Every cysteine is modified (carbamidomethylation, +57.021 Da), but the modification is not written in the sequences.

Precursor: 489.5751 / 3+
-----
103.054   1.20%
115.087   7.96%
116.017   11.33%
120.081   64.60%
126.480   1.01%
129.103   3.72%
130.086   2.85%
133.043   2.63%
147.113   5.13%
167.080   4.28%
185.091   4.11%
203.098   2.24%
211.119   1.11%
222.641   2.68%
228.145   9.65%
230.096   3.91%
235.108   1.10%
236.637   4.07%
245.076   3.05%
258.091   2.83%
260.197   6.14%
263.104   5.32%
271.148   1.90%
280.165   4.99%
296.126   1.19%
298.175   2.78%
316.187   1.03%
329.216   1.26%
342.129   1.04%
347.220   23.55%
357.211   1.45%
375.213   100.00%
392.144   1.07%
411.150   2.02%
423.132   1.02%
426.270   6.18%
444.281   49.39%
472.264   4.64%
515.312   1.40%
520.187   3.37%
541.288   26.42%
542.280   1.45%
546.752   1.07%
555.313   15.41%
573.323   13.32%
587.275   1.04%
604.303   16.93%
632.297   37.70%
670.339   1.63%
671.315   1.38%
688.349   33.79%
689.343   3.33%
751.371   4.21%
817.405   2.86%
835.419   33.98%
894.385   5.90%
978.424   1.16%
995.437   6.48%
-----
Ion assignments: 147.113 [y1]; 260.197 [y2]; 444.281 [y4]; 222.641 [y4++]; 573.323 [y5]; 688.349 [y6]; 835.419 [y7]; 546.752 [y9++]; 228.145 [b2]; 375.213 [b3]; 472.264 [b4]; 236.637 [b4++]; 632.297 [b5]; 894.385 [b7]; 129.103 [y1-H2O]; 130.086 [y1-NH3]; 329.216 [y3-H2O]; 426.270 [y4-H2O]; 555.313 [y5-H2O]; 670.339 [y6-H2O]; 817.405 [y7-H2O]; 978.424 [y8-NH3]; 211.119 [b2-NH3]; 347.220 [a3]; 604.303 [a5]; 167.080 [int(PS-H2O)]; 185.091 [int(PS)]; 230.096 [int(PC-CO)]; 235.108 [int(FD-CO)]; 245.076 [int(DE)]; 258.091 [int(PC)]; 263.104 [int(FD)]; 280.165 [int(PSL-H2O)]; 298.175 [int(PSL)]; 342.129 [int(DEP)]; 392.144 [int(FDE)]; 423.132 [int(CFD)]; 520.187 [int(PCFD)]; 120.081 [immonium F]; 133.043 [immonium C(cam)]
Assignment: RAFPCFDEPSLK (0.99)
Calculated monoisotopic mass: 1465.7024 Da | Taxon: Sordaria macrospora

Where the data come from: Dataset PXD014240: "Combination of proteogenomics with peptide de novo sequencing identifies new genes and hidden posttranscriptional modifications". Origin (species): Sordaria macrospora. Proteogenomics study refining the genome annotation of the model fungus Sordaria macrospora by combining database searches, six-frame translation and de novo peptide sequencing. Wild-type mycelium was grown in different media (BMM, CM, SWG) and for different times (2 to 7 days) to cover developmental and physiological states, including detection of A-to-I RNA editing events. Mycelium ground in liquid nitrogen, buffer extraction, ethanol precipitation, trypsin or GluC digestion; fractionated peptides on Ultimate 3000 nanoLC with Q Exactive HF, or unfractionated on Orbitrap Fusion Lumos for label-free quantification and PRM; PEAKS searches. Recorded for this sample: strain: R19027 (wild type); genotype: wild type; genome: PRJNA391581; material: mycelium; time: 7 days; medium: BMM liquid medium; method: trypsin digestion, pH 8. Digestion protease: trypsin.